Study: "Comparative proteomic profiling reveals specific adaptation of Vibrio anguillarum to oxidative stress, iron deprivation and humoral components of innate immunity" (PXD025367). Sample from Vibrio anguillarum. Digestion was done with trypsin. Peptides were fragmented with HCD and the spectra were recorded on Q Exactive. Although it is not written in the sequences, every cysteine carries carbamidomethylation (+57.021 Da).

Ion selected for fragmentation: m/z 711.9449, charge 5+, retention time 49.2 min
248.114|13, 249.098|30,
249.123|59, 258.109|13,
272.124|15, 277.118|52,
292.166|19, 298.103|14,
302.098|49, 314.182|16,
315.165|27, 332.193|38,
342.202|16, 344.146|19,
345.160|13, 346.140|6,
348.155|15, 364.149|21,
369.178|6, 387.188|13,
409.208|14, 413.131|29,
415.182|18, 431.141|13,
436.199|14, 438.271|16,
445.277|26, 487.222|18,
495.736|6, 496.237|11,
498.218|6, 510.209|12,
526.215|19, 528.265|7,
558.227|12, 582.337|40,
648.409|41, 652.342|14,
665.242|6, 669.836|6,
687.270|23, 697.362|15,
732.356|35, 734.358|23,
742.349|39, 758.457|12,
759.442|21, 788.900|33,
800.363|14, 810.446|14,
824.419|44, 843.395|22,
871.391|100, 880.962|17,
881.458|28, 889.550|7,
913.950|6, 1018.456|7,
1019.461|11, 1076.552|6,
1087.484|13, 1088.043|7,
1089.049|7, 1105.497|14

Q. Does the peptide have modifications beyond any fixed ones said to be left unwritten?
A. The answer is no.

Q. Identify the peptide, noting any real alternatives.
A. ALDRDGNEFSFEADDLLAICVQHELDHLQGK
Estimated probability: 0.99

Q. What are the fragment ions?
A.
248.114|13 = n/a, 249.098|30 = n/a,
249.123|59 = n/a, 258.109|13 = n/a,
272.124|15 = n/a, 277.118|52 = n/a,
292.166|19 = n/a, 298.103|14 = n/a,
302.098|49 = int. ADD, 314.182|16 = y3-H2O,
315.165|27 = y3-NH3, 332.193|38 = y3,
342.202|16 = int. DLL, 344.146|19 = int. DDL,
345.160|13 = int. AIC, 346.140|6 = int. EFS-H2O,
348.155|15 = int. FEA, 364.149|21 = int. EFS,
369.178|6 = n/a, 387.188|13 = n/a,
409.208|14 = n/a, 413.131|29 = n/a,
415.182|18 = int. ADDL, 431.141|13 = int. EADD,
436.199|14 = b8++, 438.271|16 = n/a,
445.277|26 = y4, 487.222|18 = n/a,
495.736|6 = n/a, 496.237|11 = n/a,
498.218|6 = n/a, 510.209|12 = n/a,
526.215|19 = n/a, 528.265|7 = n/a,
558.227|12 = n/a, 582.337|40 = y5,
648.409|41 = n/a, 652.342|14 = y11++,
665.242|6 = n/a, 669.836|6 = n/a,
687.270|23 = n/a, 697.362|15 = y6,
732.356|35 = y12++, 734.358|23 = n/a,
742.349|39 = b7, 758.457|12 = n/a,
759.442|21 = n/a, 788.900|33 = y13++,
800.363|14 = n/a, 810.446|14 = y7,
824.419|44 = y14++, 843.395|22 = a8,
871.391|100 = b8, 880.962|17 = y15++,
881.458|28 = y15++ isotope, 889.550|7 = n/a,
913.950|6 = n/a, 1018.456|7 = b9,
1019.461|11 = n/a, 1076.552|6 = y9,
1087.484|13 = b10-H2O, 1088.043|7 = y19++,
1089.049|7 = n/a, 1105.497|14 = b10

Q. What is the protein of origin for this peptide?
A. Peptide deformylase (def, A0A289G8K5), residues 136 to 166.

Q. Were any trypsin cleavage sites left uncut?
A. 1 (after R4).

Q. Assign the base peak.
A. m/z 871.391 = b8; the first 8 residues (ALDRDGNE), charge 1+.